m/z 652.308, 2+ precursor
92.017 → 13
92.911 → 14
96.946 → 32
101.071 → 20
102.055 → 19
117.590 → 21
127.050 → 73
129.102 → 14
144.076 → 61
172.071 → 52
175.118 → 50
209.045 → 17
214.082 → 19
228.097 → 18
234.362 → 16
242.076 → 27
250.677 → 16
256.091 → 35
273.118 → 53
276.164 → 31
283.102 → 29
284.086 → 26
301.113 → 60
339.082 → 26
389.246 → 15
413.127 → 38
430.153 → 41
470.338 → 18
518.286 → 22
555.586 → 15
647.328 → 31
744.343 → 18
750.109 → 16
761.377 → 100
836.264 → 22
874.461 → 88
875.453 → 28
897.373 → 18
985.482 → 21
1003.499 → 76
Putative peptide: [Carbamidomethyl]-NEEINEELTR, favoured; NE[Carbamidomethyl]EINEELTR, outside chance
Protein match: DNA-directed RNA polymerase subunit beta' (rpoC, A0A0K2G9J9) | Location: 843-852 | Protein's organism: Nitrospira moscoviensis | Measured neutral mass: 1302.601 Da
Ion assignments (first sequence):
92.017 → 13 unassigned
92.911 → 14 unassigned
96.946 → 32 unassigned
101.071 → 20 unassigned
102.055 → 19 immonium E
117.590 → 21 unassigned
127.050 → 73 unassigned
129.102 → 14 unassigned
144.076 → 61 a1
172.071 → 52 b1
175.118 → 50 y1
209.045 → 17 unassigned
214.082 → 19 unassigned
228.097 → 18 unassigned
234.362 → 16 unassigned
242.076 → 27 unassigned
250.677 → 16 unassigned
256.091 → 35 unassigned
273.118 → 53 a2
276.164 → 31 y2
283.102 → 29 b2-18
284.086 → 26 b2-17
301.113 → 60 b2
339.082 → 26 unassigned
389.246 → 15 y3
413.127 → 38 b3-17
430.153 → 41 b3
470.338 → 18 unassigned
518.286 → 22 y4
555.586 → 15 unassigned
647.328 → 31 y5
744.343 → 18 y6-17
750.109 → 16 unassigned
761.377 → 100 y6
836.264 → 22 unassigned
874.461 → 88 y7
875.453 → 28 unassigned
897.373 → 18 unassigned
985.482 → 21 y8-18
1003.499 → 76 y8

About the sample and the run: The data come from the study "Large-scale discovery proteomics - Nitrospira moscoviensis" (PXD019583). This sample is of Nitrospira moscoviensis origin. Experimental condition: run type: fraction series; strain: M-1; genome: NZ_CP011801.1; material: cells; medium: NOB mineral salts medium with nitrite; setting: membrane bioreactor, steady state; extract: soluble protein fraction, high pH reversed-phase fractionated; fraction: high pH fraction 1. The proteins had been digested by trypsin. Analysis was carried out on Q Exactive.